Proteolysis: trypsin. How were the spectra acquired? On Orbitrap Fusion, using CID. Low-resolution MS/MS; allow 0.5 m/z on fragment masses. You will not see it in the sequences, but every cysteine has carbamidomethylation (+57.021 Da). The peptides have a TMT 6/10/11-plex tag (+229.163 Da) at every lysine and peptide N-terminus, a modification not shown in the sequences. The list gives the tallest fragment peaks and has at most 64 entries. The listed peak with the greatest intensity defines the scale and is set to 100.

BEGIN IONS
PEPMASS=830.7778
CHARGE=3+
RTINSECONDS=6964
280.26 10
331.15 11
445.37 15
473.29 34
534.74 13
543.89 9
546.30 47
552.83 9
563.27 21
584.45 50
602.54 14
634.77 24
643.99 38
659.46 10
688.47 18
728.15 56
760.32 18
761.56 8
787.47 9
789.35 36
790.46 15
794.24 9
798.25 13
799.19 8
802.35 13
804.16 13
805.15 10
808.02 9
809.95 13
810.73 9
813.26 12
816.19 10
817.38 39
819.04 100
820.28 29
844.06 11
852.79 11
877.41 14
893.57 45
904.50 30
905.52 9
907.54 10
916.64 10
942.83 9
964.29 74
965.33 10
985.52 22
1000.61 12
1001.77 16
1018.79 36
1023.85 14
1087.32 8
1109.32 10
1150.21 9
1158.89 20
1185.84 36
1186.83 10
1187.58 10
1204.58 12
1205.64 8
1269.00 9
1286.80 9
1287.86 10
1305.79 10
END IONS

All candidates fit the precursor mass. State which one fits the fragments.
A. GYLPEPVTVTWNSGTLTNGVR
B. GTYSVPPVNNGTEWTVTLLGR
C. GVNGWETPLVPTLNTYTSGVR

A fits best. In terms of matched b and y ions, the counts are 17 for A, 3 for B and 2 for C.

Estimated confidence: 0.99
Explained peaks:
- y_3, 331.15
- y_4, 445.37
- y_5, 546.30
- y_6, 659.46
- y_7, 760.32
- y_8, 817.38
- y_9, 904.50
- y_10, 1018.79
- y_11, 1204.58
- y_12, 1305.79
- b_3, 563.27
- b_5, 789.35
- b_7, 985.52
- b_9, 1185.84
- b_10, 1286.80
- b_10^2, 643.99
- b_17^2, 1023.85
- b_19^2, 1109.32
- b_20^2, 1158.89
- b_11-18^2, 728.15
- b_12^2 or y_15-18^2, 794.24
- y_18^2 or b_16-18^2, 964.29
- b_5 iso1, 790.46
- y_9 iso1, 905.52
- b_9 iso1, 1186.83
- y_11 iso1, 1205.64